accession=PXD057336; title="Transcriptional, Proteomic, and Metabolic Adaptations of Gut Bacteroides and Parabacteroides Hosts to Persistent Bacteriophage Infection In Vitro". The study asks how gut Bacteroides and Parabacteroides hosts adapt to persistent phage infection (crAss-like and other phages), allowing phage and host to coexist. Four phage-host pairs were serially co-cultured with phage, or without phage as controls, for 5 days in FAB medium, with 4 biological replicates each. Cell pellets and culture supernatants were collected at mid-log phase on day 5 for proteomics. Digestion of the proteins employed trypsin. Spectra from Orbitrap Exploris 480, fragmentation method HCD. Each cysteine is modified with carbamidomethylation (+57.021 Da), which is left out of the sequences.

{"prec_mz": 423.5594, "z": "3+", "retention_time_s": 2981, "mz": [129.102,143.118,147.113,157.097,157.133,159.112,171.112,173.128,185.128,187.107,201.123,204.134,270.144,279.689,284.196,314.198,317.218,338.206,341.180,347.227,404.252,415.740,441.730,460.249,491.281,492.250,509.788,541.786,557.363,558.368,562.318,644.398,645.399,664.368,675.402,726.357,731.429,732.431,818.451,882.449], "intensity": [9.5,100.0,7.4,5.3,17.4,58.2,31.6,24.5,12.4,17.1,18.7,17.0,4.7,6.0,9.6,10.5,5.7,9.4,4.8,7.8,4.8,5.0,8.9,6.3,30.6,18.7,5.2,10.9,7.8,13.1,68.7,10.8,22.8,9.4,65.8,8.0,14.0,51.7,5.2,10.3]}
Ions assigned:
y1 +K: 147.11
y5: 726.36
y7 +GV: 882.45
y7(2+): 441.73
y8(2+) +T: 492.25
y9(2+) +V: 541.79
b2 +SV: 187.11
y1-H2O: 129.10
y7-CH4SO: 818.45
y9-CH4SO(2+): 509.79
a2: 159.11
Putative peptide: SVVTGVEM(+15.99)FRK [very strong]
Mods: oxidation on M8
Theoretical neutral mass: 1267.6595 Da
Mass error: -2.4 ppm
Measured neutral mass: 1267.656 Da